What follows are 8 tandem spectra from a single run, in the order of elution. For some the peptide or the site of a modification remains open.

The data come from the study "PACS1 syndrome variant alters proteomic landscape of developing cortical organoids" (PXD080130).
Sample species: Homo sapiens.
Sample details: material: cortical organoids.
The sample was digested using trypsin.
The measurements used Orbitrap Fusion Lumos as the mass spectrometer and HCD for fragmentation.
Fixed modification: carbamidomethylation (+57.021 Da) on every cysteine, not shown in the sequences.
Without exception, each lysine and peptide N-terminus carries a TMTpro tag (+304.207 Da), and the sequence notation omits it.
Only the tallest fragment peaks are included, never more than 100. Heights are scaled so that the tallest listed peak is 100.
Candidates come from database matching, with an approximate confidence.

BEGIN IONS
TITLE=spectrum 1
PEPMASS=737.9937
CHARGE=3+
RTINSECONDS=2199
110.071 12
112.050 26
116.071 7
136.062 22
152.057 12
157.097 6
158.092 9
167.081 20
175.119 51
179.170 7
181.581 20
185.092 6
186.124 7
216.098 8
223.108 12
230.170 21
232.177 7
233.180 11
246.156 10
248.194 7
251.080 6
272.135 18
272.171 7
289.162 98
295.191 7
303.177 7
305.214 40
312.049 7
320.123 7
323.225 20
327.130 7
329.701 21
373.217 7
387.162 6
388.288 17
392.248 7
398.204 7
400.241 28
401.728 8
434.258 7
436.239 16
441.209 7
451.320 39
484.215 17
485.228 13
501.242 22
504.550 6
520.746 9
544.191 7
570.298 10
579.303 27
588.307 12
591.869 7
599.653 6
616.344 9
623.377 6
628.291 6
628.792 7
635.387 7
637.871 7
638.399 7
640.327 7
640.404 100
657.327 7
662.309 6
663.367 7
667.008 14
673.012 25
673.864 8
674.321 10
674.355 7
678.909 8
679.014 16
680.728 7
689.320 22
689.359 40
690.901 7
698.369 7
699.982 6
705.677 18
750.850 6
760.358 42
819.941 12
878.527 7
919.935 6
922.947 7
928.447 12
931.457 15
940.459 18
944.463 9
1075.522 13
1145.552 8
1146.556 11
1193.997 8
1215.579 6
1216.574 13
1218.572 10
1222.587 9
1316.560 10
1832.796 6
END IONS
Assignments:
175.119  y1
289.162  y2
501.242  y4
689.320  y6
760.358  y7
1145.552  y11
295.191  b2++
158.092  y1-NH3
272.135  y2-NH3
387.162  y3-NH3
484.215  y4-NH3
329.701  b3-H3PO4++
373.217  b4-H3PO4++
401.728  b5-H3PO4++
485.228  b6-H3PO4++
520.746  b7-H3PO4++
628.291  b9-H3PO4++
327.130  int PDN
305.214  tag ion
628.792  b9-H3PO4++ isotope
1146.556  y11 isotope
Candidate sequences:
* RQS[+79.9663]SGS[+79.9663]ATNVASTPDNR - fairly high
* RQSS[+79.9663]GS[+79.9663]ATNVASTPDNR - very low
Positional isomers that this scan does not fully resolve.

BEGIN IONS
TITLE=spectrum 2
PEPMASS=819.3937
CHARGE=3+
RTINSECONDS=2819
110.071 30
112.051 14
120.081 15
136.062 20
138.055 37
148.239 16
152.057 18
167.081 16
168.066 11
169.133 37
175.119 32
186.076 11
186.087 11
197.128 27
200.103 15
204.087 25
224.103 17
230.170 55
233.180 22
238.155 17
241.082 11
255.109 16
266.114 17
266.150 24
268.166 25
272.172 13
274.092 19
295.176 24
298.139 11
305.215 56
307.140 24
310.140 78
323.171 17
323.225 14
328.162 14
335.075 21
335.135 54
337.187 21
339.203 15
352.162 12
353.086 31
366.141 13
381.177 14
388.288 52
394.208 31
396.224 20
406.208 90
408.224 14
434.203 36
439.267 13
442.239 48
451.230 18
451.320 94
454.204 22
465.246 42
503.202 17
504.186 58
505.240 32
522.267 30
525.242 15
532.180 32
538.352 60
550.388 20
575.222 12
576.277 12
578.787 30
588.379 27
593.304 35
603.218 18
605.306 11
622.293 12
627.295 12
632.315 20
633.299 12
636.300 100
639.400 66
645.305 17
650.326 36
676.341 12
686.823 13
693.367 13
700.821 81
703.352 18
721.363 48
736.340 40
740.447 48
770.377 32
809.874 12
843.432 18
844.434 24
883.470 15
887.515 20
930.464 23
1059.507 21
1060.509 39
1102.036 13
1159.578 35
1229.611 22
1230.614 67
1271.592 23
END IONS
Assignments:
451.320  y1
538.352  y2
639.400  y3
740.447  y4
887.515  y5
593.304  y8-NH3++
650.326  y9-H2O++
883.470  b5-H3PO4
442.239  b5-H3PO4++
578.787  b8-H3PO4++
1271.592  b9-H3PO4
636.300  b9-H3PO4++
700.821  b10-H3PO4++
736.340  b11-H3PO4++
809.874  b12-H3PO4++
110.071  imm(H)
120.081  imm(F)
305.215  tag ion
Candidate sequences:
* RTHS[+79.9663]DASDDEAFTTSK - fairly high
* RT[+79.9663]HSDASDDEAFTTSK - very low
Positional isomers that this scan does not fully resolve.

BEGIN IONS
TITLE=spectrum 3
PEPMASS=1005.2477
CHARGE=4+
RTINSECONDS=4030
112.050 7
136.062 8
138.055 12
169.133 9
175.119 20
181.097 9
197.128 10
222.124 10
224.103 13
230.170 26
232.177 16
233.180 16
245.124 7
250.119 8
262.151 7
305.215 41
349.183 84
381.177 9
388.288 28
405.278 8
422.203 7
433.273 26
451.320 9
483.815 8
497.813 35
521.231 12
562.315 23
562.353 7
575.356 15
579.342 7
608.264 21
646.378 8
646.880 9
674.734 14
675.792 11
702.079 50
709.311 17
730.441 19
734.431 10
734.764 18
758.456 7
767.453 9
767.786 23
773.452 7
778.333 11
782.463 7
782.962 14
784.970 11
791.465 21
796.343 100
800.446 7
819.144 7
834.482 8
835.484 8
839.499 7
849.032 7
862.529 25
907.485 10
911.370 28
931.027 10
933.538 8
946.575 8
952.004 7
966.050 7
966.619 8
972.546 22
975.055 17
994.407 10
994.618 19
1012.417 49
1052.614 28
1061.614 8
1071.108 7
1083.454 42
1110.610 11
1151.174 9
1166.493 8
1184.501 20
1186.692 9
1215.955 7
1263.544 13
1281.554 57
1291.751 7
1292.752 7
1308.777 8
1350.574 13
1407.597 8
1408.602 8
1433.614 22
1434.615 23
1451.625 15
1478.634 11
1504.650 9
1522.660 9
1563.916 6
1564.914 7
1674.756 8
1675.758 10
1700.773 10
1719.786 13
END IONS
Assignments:
175.119  y1
262.151  y2
349.183  y3
521.231  y5
608.264  y6
709.311  y7
796.343  y8
911.370  y9
1012.417  y10
1083.454  y11
1184.501  y12
1281.554  y13
433.273  b1
562.315  b2
994.618  b3
497.813  b3++
1291.751  b6
646.378  b6++
862.529  b7++
575.356  b7+++
946.575  b9++
245.124  y2-NH3
778.333  y8-H2O
994.407  y10-H2O
1166.493  y12-H2O
1263.544  y13-H2O
1350.574  y14-H3PO4
675.792  y14-H3PO4++
1451.625  y15-H3PO4
1522.660  y16-H3PO4
1052.614  b11-H3PO4++
405.278  a1
966.619  a3
169.133  int PV-CO
197.128  int PV
562.353  int EK
730.441  int EKPA
305.215  tag ion
646.880  b6++ isotope
1292.752  b6 isotope
Candidate sequences:
* QEKPAEKPAET[+79.9663]PVATS[+79.9663]PTATDSTSGDSSR - high

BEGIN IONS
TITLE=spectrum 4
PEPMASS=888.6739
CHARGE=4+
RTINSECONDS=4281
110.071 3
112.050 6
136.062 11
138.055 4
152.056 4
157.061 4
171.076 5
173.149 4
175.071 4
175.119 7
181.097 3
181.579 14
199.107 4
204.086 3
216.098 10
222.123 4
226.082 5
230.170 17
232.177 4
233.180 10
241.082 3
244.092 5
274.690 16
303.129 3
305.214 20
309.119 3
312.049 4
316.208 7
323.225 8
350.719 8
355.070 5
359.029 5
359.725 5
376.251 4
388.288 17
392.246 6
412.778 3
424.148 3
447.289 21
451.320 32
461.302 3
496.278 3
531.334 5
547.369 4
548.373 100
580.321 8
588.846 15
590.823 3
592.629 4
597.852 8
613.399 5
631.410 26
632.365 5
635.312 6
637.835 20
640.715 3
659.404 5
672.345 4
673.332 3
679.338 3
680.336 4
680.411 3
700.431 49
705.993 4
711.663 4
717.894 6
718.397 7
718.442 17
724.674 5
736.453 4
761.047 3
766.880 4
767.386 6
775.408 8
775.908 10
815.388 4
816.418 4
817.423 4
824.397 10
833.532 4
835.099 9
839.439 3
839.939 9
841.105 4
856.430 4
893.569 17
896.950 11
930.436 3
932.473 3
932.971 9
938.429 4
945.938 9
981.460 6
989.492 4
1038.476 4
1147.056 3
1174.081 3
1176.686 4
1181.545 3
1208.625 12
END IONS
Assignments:
451.320  y1
548.373  y2
274.690  y2++
816.418  y4
392.246  b1
412.778  b2++
496.278  b3++
580.321  b5++
637.835  b6++
766.880  b9++
824.397  b10++
945.938  b12++
981.460  b13++
1038.476  b14++
631.410  y3-H3PO4
316.208  y3-H3PO4++
718.442  y4-H3PO4
359.725  y4-H3PO4++
839.939  y14-H3PO4++
893.569  b3-H3PO4
447.289  b3-H3PO4++
531.334  b5-H3PO4++
1176.686  b6-H3PO4
588.846  b6-H3PO4++
632.365  b7-H3PO4++
672.345  b7-H2O++
717.894  b9-H3PO4++
775.408  b10-H3PO4++
815.388  b10-H2O++
839.439  b11-H3PO4++
896.950  b12-H3PO4++
932.473  b13-H3PO4++
989.492  b14-H3PO4++
157.061  int SS-H2O
175.071  int SS
216.098  int SQ
244.092  int DQ
303.129  int SSQ
305.214  tag ion
718.397  b9-H3PO4++ isotope
767.386  b9++ isotope
775.908  b10-H3PO4++ isotope
Candidate sequences:
* SKS[+79.9663]PADSGNDQDANGTSSSQLST[+79.9663]PK - high

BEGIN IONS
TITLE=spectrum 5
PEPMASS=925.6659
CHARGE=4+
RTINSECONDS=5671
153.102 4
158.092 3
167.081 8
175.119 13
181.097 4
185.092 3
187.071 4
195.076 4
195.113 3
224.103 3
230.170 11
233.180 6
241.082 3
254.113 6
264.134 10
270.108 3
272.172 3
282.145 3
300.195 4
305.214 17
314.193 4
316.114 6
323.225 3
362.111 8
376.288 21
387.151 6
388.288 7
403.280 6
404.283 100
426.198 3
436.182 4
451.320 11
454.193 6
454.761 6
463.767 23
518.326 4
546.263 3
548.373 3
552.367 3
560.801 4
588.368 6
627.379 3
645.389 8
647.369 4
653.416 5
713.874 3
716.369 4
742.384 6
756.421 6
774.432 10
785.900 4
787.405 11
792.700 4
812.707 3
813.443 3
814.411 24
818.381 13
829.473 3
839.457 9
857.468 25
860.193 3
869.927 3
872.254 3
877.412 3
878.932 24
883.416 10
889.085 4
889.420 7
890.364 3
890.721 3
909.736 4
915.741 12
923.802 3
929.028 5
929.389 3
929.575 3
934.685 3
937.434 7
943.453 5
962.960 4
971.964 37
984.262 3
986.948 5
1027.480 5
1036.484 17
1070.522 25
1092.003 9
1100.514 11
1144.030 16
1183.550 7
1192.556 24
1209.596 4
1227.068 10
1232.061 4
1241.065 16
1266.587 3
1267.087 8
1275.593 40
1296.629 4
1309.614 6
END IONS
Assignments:
175.119  y1
546.263  y5
716.369  y7
787.405  y8
1070.522  y11
713.874  y14++
742.384  y15++
785.900  y16++
814.411  y17++
878.932  y18++
943.453  y19++
971.964  y20++
1036.484  y21++
1100.514  y22++
1144.030  y23++
1192.556  y24++
915.741  y27+++
404.283  b1
588.368  b3
645.389  b4
774.432  b5
158.092  y1-NH3
1209.596  y12-NH3
1296.629  y13-NH3
869.927  y18-H2O++
962.960  y20-H2O++
1027.480  y21-H2O++
1092.003  y22-NH3++
1183.550  y24-H2O++
1227.068  y25-H3PO4++
1275.593  y26-H3PO4++
627.379  b4-H2O
756.421  b5-H2O
857.468  b6-H3PO4
937.434  b6-H2O
1266.587  b22-H3PO4++
376.288  a1
167.081  int PS-H2O
185.092  int PS
187.071  int GE
195.113  int PP
316.114  int EGE
362.111  int PPS[+79.9663]
305.214  tag ion
1267.087  b22-H3PO4++ isotope
Candidate sequences:
* VPSGET[+79.9663]PPS[+79.9663]PSQEGEEGSGLSRPGEAGLGGQER - fairly high

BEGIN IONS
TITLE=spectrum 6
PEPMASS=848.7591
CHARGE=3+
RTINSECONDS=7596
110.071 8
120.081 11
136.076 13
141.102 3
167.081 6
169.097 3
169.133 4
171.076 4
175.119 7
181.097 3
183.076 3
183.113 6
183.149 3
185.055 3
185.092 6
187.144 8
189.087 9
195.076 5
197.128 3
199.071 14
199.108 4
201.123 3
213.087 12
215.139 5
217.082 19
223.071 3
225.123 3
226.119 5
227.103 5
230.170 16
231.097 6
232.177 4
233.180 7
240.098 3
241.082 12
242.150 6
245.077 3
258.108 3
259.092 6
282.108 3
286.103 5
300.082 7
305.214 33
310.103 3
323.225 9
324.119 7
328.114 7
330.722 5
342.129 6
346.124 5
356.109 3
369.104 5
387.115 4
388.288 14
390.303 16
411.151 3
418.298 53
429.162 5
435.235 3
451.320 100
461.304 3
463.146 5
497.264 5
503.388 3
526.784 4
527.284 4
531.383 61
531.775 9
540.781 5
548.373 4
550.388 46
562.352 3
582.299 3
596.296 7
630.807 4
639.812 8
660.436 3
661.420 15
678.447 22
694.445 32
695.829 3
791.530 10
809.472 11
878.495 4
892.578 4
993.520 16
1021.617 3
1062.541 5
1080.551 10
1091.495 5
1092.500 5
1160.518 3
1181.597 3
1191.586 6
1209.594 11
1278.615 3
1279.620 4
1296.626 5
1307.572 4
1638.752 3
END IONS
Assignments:
451.320  y1
550.388  y2
678.447  y3
791.530  y4
892.578  y5
1021.617  y6
418.298  b1
531.383  b2
694.445  b3
809.472  b4
1091.495  b6
1307.572  b8
660.436  y3-H2O
661.420  y3-NH3
878.495  b5-H3PO4
993.520  b6-H3PO4
1080.551  b7-H3PO4
1160.518  b7-H2O
1209.594  b8-H3PO4
1296.626  b9-H3PO4
390.303  a1
503.388  a2
187.144  int TL-CO
189.087  int SE-CO
197.128  int TL-H2O
199.071  int SE-H2O
213.087  int ET-H2O
215.139  int TL
217.082  int SE
231.097  int ET
241.082  int EE-H2O
242.150  int LQ
259.092  int EE
328.114  int ESE-H2O
346.124  int ESE
136.076  imm(Y)
305.214  tag ion
1092.500  b6 isotope
Candidate sequences:
* IIYDS[+79.9663]DSESEETLQVK - high

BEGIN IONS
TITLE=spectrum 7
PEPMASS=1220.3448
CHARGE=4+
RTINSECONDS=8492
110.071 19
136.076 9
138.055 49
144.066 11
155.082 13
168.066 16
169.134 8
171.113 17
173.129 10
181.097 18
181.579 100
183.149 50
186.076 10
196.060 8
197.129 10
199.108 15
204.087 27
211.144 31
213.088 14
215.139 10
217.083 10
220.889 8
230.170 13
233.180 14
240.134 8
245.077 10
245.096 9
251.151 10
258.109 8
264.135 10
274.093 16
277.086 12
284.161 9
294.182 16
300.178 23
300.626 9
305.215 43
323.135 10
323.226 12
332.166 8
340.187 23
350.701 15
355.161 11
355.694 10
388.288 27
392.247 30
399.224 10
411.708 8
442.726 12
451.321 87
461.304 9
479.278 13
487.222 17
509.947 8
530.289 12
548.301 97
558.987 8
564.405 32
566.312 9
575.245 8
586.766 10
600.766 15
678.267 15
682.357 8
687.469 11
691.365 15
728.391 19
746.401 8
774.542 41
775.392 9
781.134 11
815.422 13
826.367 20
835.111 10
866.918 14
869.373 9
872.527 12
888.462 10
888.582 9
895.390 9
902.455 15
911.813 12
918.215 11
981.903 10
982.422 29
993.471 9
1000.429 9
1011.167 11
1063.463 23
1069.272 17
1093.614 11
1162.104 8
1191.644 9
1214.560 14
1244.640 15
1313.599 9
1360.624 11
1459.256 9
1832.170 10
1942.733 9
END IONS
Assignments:
451.321  y1
564.405  y2
774.542  y4
888.582  y5
392.247  b1
479.278  b2
548.301  b3-H3PO4
746.401  b5-H3PO4
826.367  b5-H2O
1000.429  b7-H3PO4
1214.560  b9-H3PO4
340.187  int PIE
399.224  int PTLS
487.222  int PIEM[+15.9949]
305.215  tag ion
Candidate sequences:
* SSS[+79.9663]PTSS[+79.9663]LTQPIEM[+15.9949]PTLSSSPTEERPTVGPGQQDNPLLK - very low
* SSS[+79.9663]PTS[+79.9663]SLTQPIEM[+15.9949]PTLSSSPTEERPTVGPGQQDNPLLK - very low
* SSS[+79.9663]PTSSLTQPIEM[+15.9949]PTLSSS[+79.9663]PTEERPTVGPGQQDNPLLK - very low
* SSSPT[+79.9663]S[+79.9663]SLTQPIEM[+15.9949]PTLSSSPTEERPTVGPGQQDNPLLK - very low
Positional isomers that this scan does not fully resolve.

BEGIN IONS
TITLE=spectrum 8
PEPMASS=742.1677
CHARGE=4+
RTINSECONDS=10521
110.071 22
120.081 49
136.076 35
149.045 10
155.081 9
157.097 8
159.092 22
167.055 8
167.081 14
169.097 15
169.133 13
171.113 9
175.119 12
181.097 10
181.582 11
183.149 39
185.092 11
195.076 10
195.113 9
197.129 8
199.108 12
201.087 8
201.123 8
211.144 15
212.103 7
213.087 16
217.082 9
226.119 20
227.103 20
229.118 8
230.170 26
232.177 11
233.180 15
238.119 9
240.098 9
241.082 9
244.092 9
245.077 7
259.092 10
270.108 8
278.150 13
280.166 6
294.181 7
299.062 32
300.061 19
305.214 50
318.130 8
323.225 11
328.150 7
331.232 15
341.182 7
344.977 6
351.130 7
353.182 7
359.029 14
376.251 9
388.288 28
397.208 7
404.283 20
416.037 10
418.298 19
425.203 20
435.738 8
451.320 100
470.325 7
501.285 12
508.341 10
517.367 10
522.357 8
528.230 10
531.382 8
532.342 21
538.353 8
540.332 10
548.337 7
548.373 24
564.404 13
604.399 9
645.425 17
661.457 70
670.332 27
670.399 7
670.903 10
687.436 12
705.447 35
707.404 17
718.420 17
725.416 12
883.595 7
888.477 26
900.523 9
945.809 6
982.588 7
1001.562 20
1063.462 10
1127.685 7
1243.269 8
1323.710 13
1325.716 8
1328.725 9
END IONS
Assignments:
451.320  y1
564.404  y2
661.457  y3
331.232  y3++
404.283  b1
517.367  b2
604.399  b3
705.447  b4
687.436  b4-H2O
982.588  b7-H3PO4
528.230  int PISDD
120.081  imm(F)
305.214  tag ion
Candidate sequences:
* VISTPPT[+79.9663]PIFPISDDVGAIPIK - fairly high